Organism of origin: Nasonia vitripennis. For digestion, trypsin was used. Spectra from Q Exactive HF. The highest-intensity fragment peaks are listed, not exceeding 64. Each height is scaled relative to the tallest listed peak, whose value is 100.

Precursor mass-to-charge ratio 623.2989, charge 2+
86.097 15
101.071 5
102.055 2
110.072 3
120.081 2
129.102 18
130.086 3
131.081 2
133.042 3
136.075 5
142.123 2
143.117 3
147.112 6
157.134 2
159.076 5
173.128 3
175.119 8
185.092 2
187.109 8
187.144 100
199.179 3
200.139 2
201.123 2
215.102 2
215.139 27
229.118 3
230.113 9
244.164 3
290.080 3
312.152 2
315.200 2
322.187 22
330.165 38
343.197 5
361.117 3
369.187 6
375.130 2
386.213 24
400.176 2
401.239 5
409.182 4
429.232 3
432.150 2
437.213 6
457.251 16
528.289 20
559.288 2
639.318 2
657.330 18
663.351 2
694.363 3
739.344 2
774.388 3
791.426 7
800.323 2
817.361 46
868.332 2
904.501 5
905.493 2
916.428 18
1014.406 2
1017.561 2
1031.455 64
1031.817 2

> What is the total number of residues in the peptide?
It has 11 residues.

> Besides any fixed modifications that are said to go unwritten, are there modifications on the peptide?
Yes, the peptide bears carbamidomethylation on C5.

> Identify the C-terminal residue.
Residue: arginine (R).

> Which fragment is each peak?
m/z 86.097: Imm-L/I
m/z 102.055: Imm-E
m/z 133.042: Imm-C(cam)
m/z 175.119: y(1)
m/z 187.109: int(DV-CO)
m/z 187.144: a(2)
m/z 201.123: int(ID-CO)
m/z 215.102: int(DV)
m/z 215.139: b(2)
m/z 229.118: int(ID)
m/z 290.080: int(C[Carbamidomethyl]E)
m/z 312.152: b(3)-H2O
m/z 330.165: b(3)
m/z 361.117: int(C[Carbamidomethyl]EA)
m/z 369.187: y(3)-NH3
m/z 375.130: int(DVC[Carbamidomethyl])
m/z 386.213: y(3)
m/z 400.176: y(7)-H2O^2
m/z 401.239: a(4)
m/z 409.182: y(7)^2
m/z 429.232: b(4)
m/z 457.251: y(4)
m/z 528.289: y(5)
m/z 639.318: y(6)-H2O
m/z 657.330: y(6)
m/z 817.361: y(7)
m/z 916.428: y(8)
m/z 1031.455: y(9)

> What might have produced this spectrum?
TIDVC[Carbamidomethyl]EAAPNR - near certain

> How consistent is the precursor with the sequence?
m/z calculated: 623.2982. Resulting error: +1.1 ppm.

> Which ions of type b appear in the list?
b2, b3 and b4.

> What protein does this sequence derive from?
Glycine--tRNA ligase (100123216, A0A7M7GBT4), residues 495 to 505.